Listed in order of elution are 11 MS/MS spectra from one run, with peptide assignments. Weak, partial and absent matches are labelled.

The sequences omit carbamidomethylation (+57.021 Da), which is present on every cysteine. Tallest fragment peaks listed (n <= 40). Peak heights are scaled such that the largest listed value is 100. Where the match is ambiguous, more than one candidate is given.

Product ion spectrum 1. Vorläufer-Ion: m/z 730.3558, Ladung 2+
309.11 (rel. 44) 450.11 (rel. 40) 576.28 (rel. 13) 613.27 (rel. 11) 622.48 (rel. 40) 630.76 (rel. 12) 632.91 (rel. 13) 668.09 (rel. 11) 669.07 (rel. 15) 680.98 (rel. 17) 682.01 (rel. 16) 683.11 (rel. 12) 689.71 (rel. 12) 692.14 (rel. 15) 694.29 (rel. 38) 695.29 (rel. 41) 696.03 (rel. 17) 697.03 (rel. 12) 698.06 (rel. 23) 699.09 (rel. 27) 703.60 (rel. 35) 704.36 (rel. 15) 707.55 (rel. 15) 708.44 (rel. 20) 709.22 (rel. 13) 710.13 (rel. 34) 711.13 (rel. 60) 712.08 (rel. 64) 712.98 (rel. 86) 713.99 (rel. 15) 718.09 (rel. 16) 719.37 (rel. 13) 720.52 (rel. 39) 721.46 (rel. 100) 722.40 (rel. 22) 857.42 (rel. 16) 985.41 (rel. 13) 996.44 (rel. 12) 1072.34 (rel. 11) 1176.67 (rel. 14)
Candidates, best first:
  DTNGSQFFITTTK: 0.99
Formula: C64H98N16O23; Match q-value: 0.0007
Interpreted peaks:
309.11 (rel. 44)[unknown] 450.11 (rel. 40)[y4] 576.28 (rel. 13)[unknown] 613.27 (rel. 11)[unknown] 622.48 (rel. 40)[y11++] 630.76 (rel. 12)[unknown] 632.91 (rel. 13)[unknown] 668.09 (rel. 11)[unknown] 669.07 (rel. 15)[unknown] 680.98 (rel. 17)[unknown] 682.01 (rel. 16)[unknown] 683.11 (rel. 12)[unknown] 689.71 (rel. 12)[unknown] 692.14 (rel. 15)[unknown] 694.29 (rel. 38)[unknown] 695.29 (rel. 41)[unknown] 696.03 (rel. 17)[unknown] 697.03 (rel. 12)[unknown] 698.06 (rel. 23)[unknown] 699.09 (rel. 27)[unknown] 703.60 (rel. 35)[unknown] 704.36 (rel. 15)[unknown] 707.55 (rel. 15)[unknown] 708.44 (rel. 20)[unknown] 709.22 (rel. 13)[unknown] 710.13 (rel. 34)[y6] 711.13 (rel. 60)[unknown] 712.08 (rel. 64)[unknown] 712.98 (rel. 86)[unknown] 713.99 (rel. 15)[unknown] 718.09 (rel. 16)[unknown] 719.37 (rel. 13)[unknown] 720.52 (rel. 39)[unknown] 721.46 (rel. 100)[p-H2O++] 722.40 (rel. 22)[unknown] 857.42 (rel. 16)[y7] 985.41 (rel. 13)[y8] 996.44 (rel. 12)[unknown] 1072.34 (rel. 11)[y9] 1176.67 (rel. 14)[unknown]

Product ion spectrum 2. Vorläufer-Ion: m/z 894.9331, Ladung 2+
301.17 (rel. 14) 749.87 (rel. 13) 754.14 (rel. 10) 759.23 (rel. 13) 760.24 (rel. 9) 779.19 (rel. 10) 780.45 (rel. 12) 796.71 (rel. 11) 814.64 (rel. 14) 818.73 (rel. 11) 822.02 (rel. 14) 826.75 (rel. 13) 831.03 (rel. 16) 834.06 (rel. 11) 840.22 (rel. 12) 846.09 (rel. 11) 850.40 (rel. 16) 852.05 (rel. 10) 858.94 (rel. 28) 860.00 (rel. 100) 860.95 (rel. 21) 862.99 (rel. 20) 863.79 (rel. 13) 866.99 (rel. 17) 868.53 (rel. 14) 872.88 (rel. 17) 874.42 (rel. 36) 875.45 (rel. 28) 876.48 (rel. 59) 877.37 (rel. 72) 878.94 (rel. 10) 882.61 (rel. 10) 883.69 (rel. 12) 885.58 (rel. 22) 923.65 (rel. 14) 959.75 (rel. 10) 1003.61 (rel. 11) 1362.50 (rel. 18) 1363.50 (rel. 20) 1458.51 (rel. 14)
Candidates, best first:
  DPTLGGTCLNVGCIPSK: 0.90
Formula: C74H125N21O26S2; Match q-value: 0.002
Interpreted peaks:
301.17 (rel. 14)[unknown] 749.87 (rel. 13)[unknown] 754.14 (rel. 10)[unknown] 759.23 (rel. 13)[unknown] 760.24 (rel. 9)[unknown] 779.19 (rel. 10)[unknown] 780.45 (rel. 12)[unknown] 796.71 (rel. 11)[unknown] 814.64 (rel. 14)[unknown] 818.73 (rel. 11)[unknown] 822.02 (rel. 14)[unknown] 826.75 (rel. 13)[unknown] 831.03 (rel. 16)[unknown] 834.06 (rel. 11)[unknown] 840.22 (rel. 12)[unknown] 846.09 (rel. 11)[unknown] 850.40 (rel. 16)[unknown] 852.05 (rel. 10)[unknown] 858.94 (rel. 28)[unknown] 860.00 (rel. 100)[unknown] 860.95 (rel. 21)[unknown] 862.99 (rel. 20)[unknown] 863.79 (rel. 13)[unknown] 866.99 (rel. 17)[unknown] 868.53 (rel. 14)[unknown] 872.88 (rel. 17)[unknown] 874.42 (rel. 36)[y8] 875.45 (rel. 28)[unknown] 876.48 (rel. 59)[unknown] 877.37 (rel. 72)[unknown] 878.94 (rel. 10)[unknown] 882.61 (rel. 10)[unknown] 883.69 (rel. 12)[unknown] 885.58 (rel. 22)[unknown] 923.65 (rel. 14)[unknown] 959.75 (rel. 10)[unknown] 1003.61 (rel. 11)[unknown] 1362.50 (rel. 18)[y13] 1363.50 (rel. 20)[unknown] 1458.51 (rel. 14)[b14]

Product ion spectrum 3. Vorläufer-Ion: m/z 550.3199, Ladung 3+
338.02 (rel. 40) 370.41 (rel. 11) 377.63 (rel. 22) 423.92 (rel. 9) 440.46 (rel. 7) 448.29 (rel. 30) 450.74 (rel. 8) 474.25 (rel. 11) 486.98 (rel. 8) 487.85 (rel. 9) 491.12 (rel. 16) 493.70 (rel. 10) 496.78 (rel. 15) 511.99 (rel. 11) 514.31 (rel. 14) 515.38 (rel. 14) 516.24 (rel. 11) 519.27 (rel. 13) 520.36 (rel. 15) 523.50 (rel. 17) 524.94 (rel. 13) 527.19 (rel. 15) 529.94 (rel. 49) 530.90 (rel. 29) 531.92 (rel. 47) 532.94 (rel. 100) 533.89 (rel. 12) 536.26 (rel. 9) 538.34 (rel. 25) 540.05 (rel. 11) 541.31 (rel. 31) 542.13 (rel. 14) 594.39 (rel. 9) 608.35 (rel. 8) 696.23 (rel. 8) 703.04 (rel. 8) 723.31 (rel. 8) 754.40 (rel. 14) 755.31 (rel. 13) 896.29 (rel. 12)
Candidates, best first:
  AAAAAAVAAAGVPALVQAR: 0.60
Interpreted peaks:
338.02 (rel. 40)[unknown] 370.41 (rel. 11)[b10++] 377.63 (rel. 22)[unknown] 423.92 (rel. 9)[unknown] 440.46 (rel. 7)[unknown] 448.29 (rel. 30)[b12++] 450.74 (rel. 8)[unknown] 474.25 (rel. 11)[unknown] 486.98 (rel. 8)[unknown] 487.85 (rel. 9)[b13-H2O++] 491.12 (rel. 16)[unknown] 493.70 (rel. 10)[unknown] 496.78 (rel. 15)[b13++] 511.99 (rel. 11)[unknown] 514.31 (rel. 14)[unknown] 515.38 (rel. 14)[unknown] 516.24 (rel. 11)[unknown] 519.27 (rel. 13)[unknown] 520.36 (rel. 15)[unknown] 523.50 (rel. 17)[b14-H2O++] 524.94 (rel. 13)[unknown] 527.19 (rel. 15)[y11++] 529.94 (rel. 49)[unknown] 530.90 (rel. 29)[unknown] 531.92 (rel. 47)[unknown] 532.94 (rel. 100)[unknown] 533.89 (rel. 12)[unknown] 536.26 (rel. 9)[unknown] 538.34 (rel. 25)[unknown] 540.05 (rel. 11)[unknown] 541.31 (rel. 31)[unknown] 542.13 (rel. 14)[unknown] 594.39 (rel. 9)[unknown] 608.35 (rel. 8)[unknown] 696.23 (rel. 8)[unknown] 703.04 (rel. 8)[unknown] 723.31 (rel. 8)[unknown] 754.40 (rel. 14)[y7] 755.31 (rel. 13)[unknown] 896.29 (rel. 12)[unknown]

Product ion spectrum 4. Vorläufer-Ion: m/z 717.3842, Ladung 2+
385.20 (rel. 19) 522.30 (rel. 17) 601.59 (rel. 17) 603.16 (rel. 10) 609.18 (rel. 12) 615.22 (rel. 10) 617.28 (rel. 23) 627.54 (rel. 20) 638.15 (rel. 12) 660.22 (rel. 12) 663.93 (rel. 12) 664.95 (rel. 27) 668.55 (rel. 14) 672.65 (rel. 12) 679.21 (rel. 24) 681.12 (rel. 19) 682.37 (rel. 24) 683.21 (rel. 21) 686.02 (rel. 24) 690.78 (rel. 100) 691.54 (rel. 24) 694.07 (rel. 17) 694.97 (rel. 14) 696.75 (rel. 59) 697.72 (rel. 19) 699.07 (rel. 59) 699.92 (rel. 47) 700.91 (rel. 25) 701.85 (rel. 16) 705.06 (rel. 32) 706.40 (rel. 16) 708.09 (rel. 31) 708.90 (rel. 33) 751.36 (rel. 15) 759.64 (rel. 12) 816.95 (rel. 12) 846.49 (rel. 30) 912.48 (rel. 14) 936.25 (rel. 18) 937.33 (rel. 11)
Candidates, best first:
  AEIAINAAASDLFK: 0.90
Formula: C64H104N16O21; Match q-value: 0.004
Interpreted peaks:
385.20 (rel. 19)[b4] 522.30 (rel. 17)[y4] 601.59 (rel. 17)[unknown] 603.16 (rel. 10)[unknown] 609.18 (rel. 12)[y5] 615.22 (rel. 10)[unknown] 617.28 (rel. 23)[y12++] 627.54 (rel. 20)[unknown] 638.15 (rel. 12)[unknown] 660.22 (rel. 12)[unknown] 663.93 (rel. 12)[unknown] 664.95 (rel. 27)[unknown] 668.55 (rel. 14)[unknown] 672.65 (rel. 12)[unknown] 679.21 (rel. 24)[unknown] 681.12 (rel. 19)[unknown] 682.37 (rel. 24)[unknown] 683.21 (rel. 21)[unknown] 686.02 (rel. 24)[unknown] 690.78 (rel. 100)[unknown] 691.54 (rel. 24)[unknown] 694.07 (rel. 17)[unknown] 694.97 (rel. 14)[unknown] 696.75 (rel. 59)[unknown] 697.72 (rel. 19)[unknown] 699.07 (rel. 59)[unknown] 699.92 (rel. 47)[unknown] 700.91 (rel. 25)[unknown] 701.85 (rel. 16)[unknown] 705.06 (rel. 32)[unknown] 706.40 (rel. 16)[unknown] 708.09 (rel. 31)[p-H2O++] 708.90 (rel. 33)[unknown] 751.36 (rel. 15)[y7] 759.64 (rel. 12)[unknown] 816.95 (rel. 12)[unknown] 846.49 (rel. 30)[unknown] 912.48 (rel. 14)[b10] 936.25 (rel. 18)[y9] 937.33 (rel. 11)[y9 isotope]

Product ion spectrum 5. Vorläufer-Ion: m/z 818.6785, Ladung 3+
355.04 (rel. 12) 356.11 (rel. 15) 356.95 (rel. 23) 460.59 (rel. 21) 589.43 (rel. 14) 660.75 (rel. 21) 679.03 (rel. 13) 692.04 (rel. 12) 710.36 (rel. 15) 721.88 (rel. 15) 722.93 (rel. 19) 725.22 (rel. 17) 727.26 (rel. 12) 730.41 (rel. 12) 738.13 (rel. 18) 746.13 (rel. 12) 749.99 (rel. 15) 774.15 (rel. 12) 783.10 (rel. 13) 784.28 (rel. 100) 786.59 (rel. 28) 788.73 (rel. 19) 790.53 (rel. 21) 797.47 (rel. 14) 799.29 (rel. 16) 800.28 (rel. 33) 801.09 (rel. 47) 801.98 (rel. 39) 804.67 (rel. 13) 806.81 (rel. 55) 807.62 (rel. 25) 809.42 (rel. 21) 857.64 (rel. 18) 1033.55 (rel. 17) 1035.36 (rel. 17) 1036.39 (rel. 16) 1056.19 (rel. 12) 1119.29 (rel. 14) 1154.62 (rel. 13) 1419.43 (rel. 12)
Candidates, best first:
  NADMGEEMQQDAVDCATQALEK: 0.60
Interpreted peaks:
355.04 (rel. 12)[unknown] 356.11 (rel. 15)[unknown] 356.95 (rel. 23)[unknown] 460.59 (rel. 21)[unknown] 589.43 (rel. 14)[unknown] 660.75 (rel. 21)[b12++ or y12++] 679.03 (rel. 13)[unknown] 692.04 (rel. 12)[unknown] 710.36 (rel. 15)[b13++] 721.88 (rel. 15)[unknown] 722.93 (rel. 19)[unknown] 725.22 (rel. 17)[y13++] 727.26 (rel. 12)[unknown] 730.41 (rel. 12)[unknown] 738.13 (rel. 18)[unknown] 746.13 (rel. 12)[unknown] 749.99 (rel. 15)[unknown] 774.15 (rel. 12)[unknown] 783.10 (rel. 13)[unknown] 784.28 (rel. 100)[unknown] 786.59 (rel. 28)[unknown] 788.73 (rel. 19)[y14++] 790.53 (rel. 21)[unknown] 797.47 (rel. 14)[unknown] 799.29 (rel. 16)[unknown] 800.28 (rel. 33)[unknown] 801.09 (rel. 47)[unknown] 801.98 (rel. 39)[unknown] 804.67 (rel. 13)[unknown] 806.81 (rel. 55)[unknown] 807.62 (rel. 25)[unknown] 809.42 (rel. 21)[unknown] 857.64 (rel. 18)[unknown] 1033.55 (rel. 17)[b19++] 1035.36 (rel. 17)[y9] 1036.39 (rel. 16)[unknown] 1056.19 (rel. 12)[unknown] 1119.29 (rel. 14)[unknown] 1154.62 (rel. 13)[b21++] 1419.43 (rel. 12)[b13]

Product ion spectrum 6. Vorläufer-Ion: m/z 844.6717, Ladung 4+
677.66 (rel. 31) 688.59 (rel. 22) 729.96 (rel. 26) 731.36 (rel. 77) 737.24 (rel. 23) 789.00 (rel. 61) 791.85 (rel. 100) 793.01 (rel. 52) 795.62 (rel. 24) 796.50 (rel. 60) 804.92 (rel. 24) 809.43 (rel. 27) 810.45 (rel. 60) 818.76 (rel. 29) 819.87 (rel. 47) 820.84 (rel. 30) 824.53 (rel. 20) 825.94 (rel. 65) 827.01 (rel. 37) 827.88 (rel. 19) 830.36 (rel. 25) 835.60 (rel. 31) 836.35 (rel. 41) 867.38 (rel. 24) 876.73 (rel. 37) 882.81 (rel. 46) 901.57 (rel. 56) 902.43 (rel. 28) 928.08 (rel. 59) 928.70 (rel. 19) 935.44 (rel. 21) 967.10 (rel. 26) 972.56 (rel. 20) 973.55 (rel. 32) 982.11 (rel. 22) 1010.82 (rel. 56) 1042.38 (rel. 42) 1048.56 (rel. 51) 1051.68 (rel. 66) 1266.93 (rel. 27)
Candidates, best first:
  KEAEGCDCLQGFQLTHSLGGGTGAGLGTLLISK: 0.90
Formula: C143H235N41O49S2; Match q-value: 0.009
Interpreted peaks:
677.66 (rel. 31)[unknown] 688.59 (rel. 22)[unknown] 729.96 (rel. 26)[unknown] 731.36 (rel. 77)[y7] 737.24 (rel. 23)[unknown] 789.00 (rel. 61)[unknown] 791.85 (rel. 100)[unknown] 793.01 (rel. 52)[unknown] 795.62 (rel. 24)[unknown] 796.50 (rel. 60)[unknown] 804.92 (rel. 24)[unknown] 809.43 (rel. 27)[unknown] 810.45 (rel. 60)[unknown] 818.76 (rel. 29)[b14++] 819.87 (rel. 47)[y18++] 820.84 (rel. 30)[unknown] 824.53 (rel. 20)[unknown] 825.94 (rel. 65)[b24+++] 827.01 (rel. 37)[unknown] 827.88 (rel. 19)[unknown] 830.36 (rel. 25)[unknown] 835.60 (rel. 31)[unknown] 836.35 (rel. 41)[unknown] 867.38 (rel. 24)[unknown] 876.73 (rel. 37)[unknown] 882.81 (rel. 46)[unknown] 901.57 (rel. 56)[y9] 902.43 (rel. 28)[y9 isotope] 928.08 (rel. 59)[unknown] 928.70 (rel. 19)[unknown] 935.44 (rel. 21)[b28+++] 967.10 (rel. 26)[unknown] 972.56 (rel. 20)[y10] 973.55 (rel. 32)[unknown] 982.11 (rel. 22)[unknown] 1010.82 (rel. 56)[unknown] 1042.38 (rel. 42)[unknown] 1048.56 (rel. 51)[unknown] 1051.68 (rel. 66)[unknown] 1266.93 (rel. 27)[b25++]

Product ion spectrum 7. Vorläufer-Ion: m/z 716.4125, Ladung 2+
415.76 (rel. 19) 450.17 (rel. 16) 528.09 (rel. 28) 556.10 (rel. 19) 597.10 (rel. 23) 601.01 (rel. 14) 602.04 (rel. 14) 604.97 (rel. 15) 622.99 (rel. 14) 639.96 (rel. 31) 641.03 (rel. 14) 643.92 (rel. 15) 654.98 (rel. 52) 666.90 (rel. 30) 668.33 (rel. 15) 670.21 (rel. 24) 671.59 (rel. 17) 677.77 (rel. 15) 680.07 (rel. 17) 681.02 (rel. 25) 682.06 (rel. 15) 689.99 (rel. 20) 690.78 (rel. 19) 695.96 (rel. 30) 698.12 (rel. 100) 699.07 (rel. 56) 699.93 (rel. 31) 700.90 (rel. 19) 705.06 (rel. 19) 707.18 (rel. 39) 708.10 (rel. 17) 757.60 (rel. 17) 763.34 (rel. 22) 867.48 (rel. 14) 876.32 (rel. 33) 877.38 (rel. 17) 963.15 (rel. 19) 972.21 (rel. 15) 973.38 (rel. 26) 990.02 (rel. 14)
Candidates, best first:
  LGANSILDVVVFGK: 0.90
Formula: C66H110N16O19; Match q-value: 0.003
Interpreted peaks:
415.76 (rel. 19)[unknown] 450.17 (rel. 16)[y4] 528.09 (rel. 28)[a6] 556.10 (rel. 19)[b6] 597.10 (rel. 23)[unknown] 601.01 (rel. 14)[unknown] 602.04 (rel. 14)[unknown] 604.97 (rel. 15)[unknown] 622.99 (rel. 14)[unknown] 639.96 (rel. 31)[unknown] 641.03 (rel. 14)[unknown] 643.92 (rel. 15)[unknown] 654.98 (rel. 52)[unknown] 666.90 (rel. 30)[unknown] 668.33 (rel. 15)[unknown] 670.21 (rel. 24)[unknown] 671.59 (rel. 17)[unknown] 677.77 (rel. 15)[unknown] 680.07 (rel. 17)[unknown] 681.02 (rel. 25)[unknown] 682.06 (rel. 15)[unknown] 689.99 (rel. 20)[unknown] 690.78 (rel. 19)[unknown] 695.96 (rel. 30)[unknown] 698.12 (rel. 100)[unknown] 699.07 (rel. 56)[unknown] 699.93 (rel. 31)[unknown] 700.90 (rel. 19)[unknown] 705.06 (rel. 19)[unknown] 707.18 (rel. 39)[p-H2O++] 708.10 (rel. 17)[unknown] 757.60 (rel. 17)[unknown] 763.34 (rel. 22)[y7] 867.48 (rel. 14)[unknown] 876.32 (rel. 33)[y8] 877.38 (rel. 17)[y8 isotope] 963.15 (rel. 19)[unknown] 972.21 (rel. 15)[unknown] 973.38 (rel. 26)[unknown] 990.02 (rel. 14)[unknown]

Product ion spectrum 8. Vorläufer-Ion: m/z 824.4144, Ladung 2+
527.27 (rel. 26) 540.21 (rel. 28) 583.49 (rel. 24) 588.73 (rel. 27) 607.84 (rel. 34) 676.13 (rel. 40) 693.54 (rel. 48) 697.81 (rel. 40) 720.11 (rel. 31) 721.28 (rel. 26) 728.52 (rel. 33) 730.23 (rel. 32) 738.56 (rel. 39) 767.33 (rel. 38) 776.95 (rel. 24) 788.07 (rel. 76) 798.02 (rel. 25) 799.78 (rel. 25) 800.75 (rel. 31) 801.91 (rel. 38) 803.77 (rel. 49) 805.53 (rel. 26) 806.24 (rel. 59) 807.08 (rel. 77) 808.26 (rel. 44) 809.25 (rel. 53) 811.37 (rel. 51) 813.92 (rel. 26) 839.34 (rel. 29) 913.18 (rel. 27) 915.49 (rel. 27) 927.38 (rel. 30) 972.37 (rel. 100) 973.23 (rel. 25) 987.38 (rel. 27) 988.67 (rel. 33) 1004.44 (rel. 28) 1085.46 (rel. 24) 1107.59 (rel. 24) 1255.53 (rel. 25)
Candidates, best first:
  STGFGLIYDTLDFAK: 0.90
Formula: C77H114N16O24; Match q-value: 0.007
Interpreted peaks:
527.27 (rel. 26)[unknown] 540.21 (rel. 28)[unknown] 583.49 (rel. 24)[unknown] 588.73 (rel. 27)[unknown] 607.84 (rel. 34)[unknown] 676.13 (rel. 40)[b7] 693.54 (rel. 48)[unknown] 697.81 (rel. 40)[unknown] 720.11 (rel. 31)[unknown] 721.28 (rel. 26)[unknown] 728.52 (rel. 33)[unknown] 730.23 (rel. 32)[y13++] 738.56 (rel. 39)[unknown] 767.33 (rel. 38)[unknown] 776.95 (rel. 24)[unknown] 788.07 (rel. 76)[unknown] 798.02 (rel. 25)[unknown] 799.78 (rel. 25)[unknown] 800.75 (rel. 31)[unknown] 801.91 (rel. 38)[unknown] 803.77 (rel. 49)[unknown] 805.53 (rel. 26)[unknown] 806.24 (rel. 59)[unknown] 807.08 (rel. 77)[unknown] 808.26 (rel. 44)[unknown] 809.25 (rel. 53)[y7] 811.37 (rel. 51)[unknown] 813.92 (rel. 26)[unknown] 839.34 (rel. 29)[b8] 913.18 (rel. 27)[unknown] 915.49 (rel. 27)[unknown] 927.38 (rel. 30)[unknown] 972.37 (rel. 100)[y8] 973.23 (rel. 25)[y8 isotope] 987.38 (rel. 27)[unknown] 988.67 (rel. 33)[unknown] 1004.44 (rel. 28)[unknown] 1085.46 (rel. 24)[y9] 1107.59 (rel. 24)[unknown] 1255.53 (rel. 25)[y11]

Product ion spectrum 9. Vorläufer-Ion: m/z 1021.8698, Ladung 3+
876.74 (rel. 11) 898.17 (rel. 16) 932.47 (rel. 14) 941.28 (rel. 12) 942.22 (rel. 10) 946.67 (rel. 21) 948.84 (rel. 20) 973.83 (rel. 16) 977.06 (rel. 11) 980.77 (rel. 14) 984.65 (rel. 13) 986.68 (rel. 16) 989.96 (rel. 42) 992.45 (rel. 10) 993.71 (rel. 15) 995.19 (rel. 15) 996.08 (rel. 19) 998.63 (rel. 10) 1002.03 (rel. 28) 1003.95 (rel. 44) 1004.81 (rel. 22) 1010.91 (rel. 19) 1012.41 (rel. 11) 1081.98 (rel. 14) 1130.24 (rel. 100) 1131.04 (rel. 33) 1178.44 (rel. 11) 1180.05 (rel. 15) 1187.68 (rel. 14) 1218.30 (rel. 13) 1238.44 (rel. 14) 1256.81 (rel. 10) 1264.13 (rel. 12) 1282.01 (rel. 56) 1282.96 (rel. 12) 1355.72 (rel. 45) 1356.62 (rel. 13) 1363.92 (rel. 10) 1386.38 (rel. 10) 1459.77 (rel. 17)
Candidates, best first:
  QLLFSTDPALSENISGVILFHETLYQK: 0.90
Formula: C141H219N33O43; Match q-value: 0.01
Interpreted peaks:
876.74 (rel. 11)[unknown] 898.17 (rel. 16)[unknown] 932.47 (rel. 14)[unknown] 941.28 (rel. 12)[unknown] 942.22 (rel. 10)[unknown] 946.67 (rel. 21)[unknown] 948.84 (rel. 20)[unknown] 973.83 (rel. 16)[unknown] 977.06 (rel. 11)[unknown] 980.77 (rel. 14)[unknown] 984.65 (rel. 13)[unknown] 986.68 (rel. 16)[unknown] 989.96 (rel. 42)[y17++] 992.45 (rel. 10)[unknown] 993.71 (rel. 15)[unknown] 995.19 (rel. 15)[unknown] 996.08 (rel. 19)[unknown] 998.63 (rel. 10)[unknown] 1002.03 (rel. 28)[unknown] 1003.95 (rel. 44)[unknown] 1004.81 (rel. 22)[unknown] 1010.91 (rel. 19)[unknown] 1012.41 (rel. 11)[unknown] 1081.98 (rel. 14)[y19++] 1130.24 (rel. 100)[y20++] 1131.04 (rel. 33)[unknown] 1178.44 (rel. 11)[y9] 1180.05 (rel. 15)[unknown] 1187.68 (rel. 14)[y21++] 1218.30 (rel. 13)[unknown] 1238.44 (rel. 14)[y22++] 1256.81 (rel. 10)[unknown] 1264.13 (rel. 12)[unknown] 1282.01 (rel. 56)[y23++] 1282.96 (rel. 12)[unknown] 1355.72 (rel. 45)[unknown] 1356.62 (rel. 13)[unknown] 1363.92 (rel. 10)[unknown] 1386.38 (rel. 10)[b25-H2O++] 1459.77 (rel. 17)[unknown]

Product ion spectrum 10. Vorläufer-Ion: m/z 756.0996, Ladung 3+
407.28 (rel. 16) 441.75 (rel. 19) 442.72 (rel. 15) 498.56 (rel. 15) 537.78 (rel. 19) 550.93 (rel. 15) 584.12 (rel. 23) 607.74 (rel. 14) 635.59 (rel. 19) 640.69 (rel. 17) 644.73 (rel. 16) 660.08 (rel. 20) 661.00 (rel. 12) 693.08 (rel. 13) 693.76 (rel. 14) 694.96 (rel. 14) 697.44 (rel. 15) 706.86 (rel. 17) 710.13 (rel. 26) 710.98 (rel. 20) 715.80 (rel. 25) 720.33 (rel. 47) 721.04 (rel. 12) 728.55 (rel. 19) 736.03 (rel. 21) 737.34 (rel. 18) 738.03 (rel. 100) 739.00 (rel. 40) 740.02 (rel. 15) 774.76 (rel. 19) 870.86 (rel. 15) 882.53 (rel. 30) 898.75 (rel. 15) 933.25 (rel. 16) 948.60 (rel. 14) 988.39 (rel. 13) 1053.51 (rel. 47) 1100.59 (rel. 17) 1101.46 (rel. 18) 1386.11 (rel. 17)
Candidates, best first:
  IGLGSFAGGVGALIGNPAEIALIR: 0.60
Interpreted peaks:
407.28 (rel. 16)[unknown] 441.75 (rel. 19)[y8++] 442.72 (rel. 15)[unknown] 498.56 (rel. 15)[unknown] 537.78 (rel. 19)[unknown] 550.93 (rel. 15)[b13++] 584.12 (rel. 23)[y11++] 607.74 (rel. 14)[b14++] 635.59 (rel. 19)[unknown] 640.69 (rel. 17)[y12++] 644.73 (rel. 16)[unknown] 660.08 (rel. 20)[unknown] 661.00 (rel. 12)[unknown] 693.08 (rel. 13)[b16++] 693.76 (rel. 14)[unknown] 694.96 (rel. 14)[unknown] 697.44 (rel. 15)[y6-NH3] 706.86 (rel. 17)[unknown] 710.13 (rel. 26)[unknown] 710.98 (rel. 20)[unknown] 715.80 (rel. 25)[unknown] 720.33 (rel. 47)[unknown] 721.04 (rel. 12)[unknown] 728.55 (rel. 19)[unknown] 736.03 (rel. 21)[unknown] 737.34 (rel. 18)[unknown] 738.03 (rel. 100)[unknown] 739.00 (rel. 40)[unknown] 740.02 (rel. 15)[unknown] 774.76 (rel. 19)[unknown] 870.86 (rel. 15)[unknown] 882.53 (rel. 30)[y8] 898.75 (rel. 15)[unknown] 933.25 (rel. 16)[unknown] 948.60 (rel. 14)[unknown] 988.39 (rel. 13)[unknown] 1053.51 (rel. 47)[y10] 1100.59 (rel. 17)[b13] 1101.46 (rel. 18)[unknown] 1386.11 (rel. 17)[unknown]

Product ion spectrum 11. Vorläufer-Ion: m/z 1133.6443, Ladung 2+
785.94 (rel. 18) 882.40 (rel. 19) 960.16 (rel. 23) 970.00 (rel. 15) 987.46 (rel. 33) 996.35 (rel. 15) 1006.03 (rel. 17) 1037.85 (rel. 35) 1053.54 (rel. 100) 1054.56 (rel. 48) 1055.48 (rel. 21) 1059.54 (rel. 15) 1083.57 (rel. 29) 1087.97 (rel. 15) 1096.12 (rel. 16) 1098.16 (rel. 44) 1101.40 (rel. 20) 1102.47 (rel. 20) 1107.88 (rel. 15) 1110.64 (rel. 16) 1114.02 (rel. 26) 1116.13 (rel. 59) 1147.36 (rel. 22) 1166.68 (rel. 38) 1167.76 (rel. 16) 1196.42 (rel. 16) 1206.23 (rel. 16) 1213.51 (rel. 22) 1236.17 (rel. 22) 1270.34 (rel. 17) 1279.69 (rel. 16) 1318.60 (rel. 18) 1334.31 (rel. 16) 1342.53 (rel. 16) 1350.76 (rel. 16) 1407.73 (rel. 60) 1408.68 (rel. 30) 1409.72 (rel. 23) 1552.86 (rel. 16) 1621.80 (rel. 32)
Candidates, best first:
  IGLGSFAGGVGALIGNPAEIALIR: 0.90
Formula: C103H172N28O29; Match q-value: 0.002
Interpreted peaks:
785.94 (rel. 18)[unknown] 882.40 (rel. 19)[y8] 960.16 (rel. 23)[unknown] 970.00 (rel. 15)[unknown] 987.46 (rel. 33)[b12] 996.35 (rel. 15)[y9] 1006.03 (rel. 17)[unknown] 1037.85 (rel. 35)[unknown] 1053.54 (rel. 100)[y10] 1054.56 (rel. 48)[y10 isotope] 1055.48 (rel. 21)[unknown] 1059.54 (rel. 15)[unknown] 1083.57 (rel. 29)[unknown] 1087.97 (rel. 15)[unknown] 1096.12 (rel. 16)[unknown] 1098.16 (rel. 44)[unknown] 1101.40 (rel. 20)[unknown] 1102.47 (rel. 20)[unknown] 1107.88 (rel. 15)[unknown] 1110.64 (rel. 16)[unknown] 1114.02 (rel. 26)[unknown] 1116.13 (rel. 59)[unknown] 1147.36 (rel. 22)[unknown] 1166.68 (rel. 38)[y11] 1167.76 (rel. 16)[y11 isotope] 1196.42 (rel. 16)[unknown] 1206.23 (rel. 16)[unknown] 1213.51 (rel. 22)[b14] 1236.17 (rel. 22)[unknown] 1270.34 (rel. 17)[unknown] 1279.69 (rel. 16)[y12] 1318.60 (rel. 18)[unknown] 1334.31 (rel. 16)[unknown] 1342.53 (rel. 16)[unknown] 1350.76 (rel. 16)[y13] 1407.73 (rel. 60)[y14] 1408.68 (rel. 30)[y14 isotope] 1409.72 (rel. 23)[unknown] 1552.86 (rel. 16)[b18] 1621.80 (rel. 32)[unknown]

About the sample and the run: Origin (species): Pieris rapae rapae. The study characterizes the sperm proteome of the Cabbage White butterfly, comparing fertilizing eupyrene sperm with anucleate apyrene sperm. Sperm morphs were separated by panning from wild-caught adult males, pooled three males per biological replicate (six per morph), and analyzed label-free with technical replicates. Experimental condition: health: wild-caught adult male. The sample was digested using trypsin. Tandem mass spectra were obtained on Orbitrap Fusion Lumos by means of CID fragmentation. The fragment scans are low resolution (about ±0.5 m/z).